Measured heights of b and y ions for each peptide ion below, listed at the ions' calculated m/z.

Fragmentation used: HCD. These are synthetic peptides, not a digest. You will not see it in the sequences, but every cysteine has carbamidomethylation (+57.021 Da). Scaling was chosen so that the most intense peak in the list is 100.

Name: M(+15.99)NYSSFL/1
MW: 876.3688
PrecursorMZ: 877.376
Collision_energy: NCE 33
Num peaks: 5
262.086 85 b2
279.170 8 y2
425.149 100 b3
512.181 12 b4
599.213 4 b5

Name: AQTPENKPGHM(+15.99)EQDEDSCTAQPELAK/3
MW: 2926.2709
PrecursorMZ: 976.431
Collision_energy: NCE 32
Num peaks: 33
147.113 7 y1
200.103 87 b2
218.150 13 y2
301.151 33 b3
331.234 16 y3
429.240 2 y8^2
527.246 3 b5
557.329 100 y5
641.289 4 b6
668.801 3 b12^2
685.388 8 y6
756.425 14 y7
790.344 3 b14^2
857.473 11 y8
912.379 3 b16^2
1002.917 3 y17^2
1017.503 9 y9
1035.910 10 b18^2
1060.517 4 b10
1079.954 20 y19^2
1086.434 4 b19^2
1104.535 20 y10
1121.952 4 b20^2
1144.002 4 y20^2
1185.982 5 b21^2
1201.023 4 y21^2
1219.562 11 y11
1299.029 2 b23^2
1314.071 26 y23^2
1348.605 11 y12
1364.595 8 y24^2
1463.632 7 y13
1464.654 5 b13

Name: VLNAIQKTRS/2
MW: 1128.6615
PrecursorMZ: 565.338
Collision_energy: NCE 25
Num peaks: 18
213.160 52 b2
262.151 7 y2
327.203 25 b3
363.199 16 y3
366.722 8 y6^2
398.240 37 b4
402.240 36 y7^2
459.262 100 y8^2
491.294 27 y4
511.324 11 b5
512.817 29 b9^2
515.804 59 y9^2
619.352 61 y5
639.382 5 b6
732.436 56 y6
803.473 29 y7
868.525 5 b8
917.516 69 y8

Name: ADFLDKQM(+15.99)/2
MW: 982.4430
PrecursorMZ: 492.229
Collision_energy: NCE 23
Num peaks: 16
166.053 17 y1
187.071 21 b2
294.112 5 y2
325.663 1 y5^2
334.140 42 b3
399.197 61 y6^2
422.207 11 y3
447.224 10 b4
456.710 6 y7^2
537.234 100 y4
562.251 4 b5
650.318 62 y5
690.346 2 b6
797.386 37 y6
818.404 8 b7
912.413 5 y7